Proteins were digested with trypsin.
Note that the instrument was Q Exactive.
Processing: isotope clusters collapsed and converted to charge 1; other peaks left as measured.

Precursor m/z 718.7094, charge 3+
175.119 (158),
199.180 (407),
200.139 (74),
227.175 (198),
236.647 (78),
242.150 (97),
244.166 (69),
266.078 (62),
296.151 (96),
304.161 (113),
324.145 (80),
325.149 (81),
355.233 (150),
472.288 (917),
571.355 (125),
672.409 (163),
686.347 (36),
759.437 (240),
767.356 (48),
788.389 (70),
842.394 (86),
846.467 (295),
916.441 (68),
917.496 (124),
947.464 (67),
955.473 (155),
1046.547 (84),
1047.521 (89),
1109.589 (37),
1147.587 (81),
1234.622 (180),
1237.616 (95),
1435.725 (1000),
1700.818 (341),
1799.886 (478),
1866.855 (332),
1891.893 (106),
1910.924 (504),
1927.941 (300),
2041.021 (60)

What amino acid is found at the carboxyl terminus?
That is arginine (R).

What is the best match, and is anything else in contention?
ILQVNQSHSTEASSTVPLSR, firm, 99%

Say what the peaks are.
175.12	y1
472.29	y4
236.65	y4(2+)
571.36	y5
672.41	y6
759.44	y7
846.47	y8
917.50	y9
1046.55	y10
1147.59	y11
1234.62	y12
686.35	y13(2+)
1700.82	y16
1799.89	y17
1927.94	y18
2041.02	y19
227.18	b2
355.23	b3
1237.62	b11
842.39	y16-NH3(2+)
1910.92	y18-NH3
955.47	y18-H2O(2+)
199.18	a2
242.15	internal LQ

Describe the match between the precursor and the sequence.
Theory gives m/z 718.7098; the error is then -0.6 ppm.

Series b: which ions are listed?
b2, b3 and b11.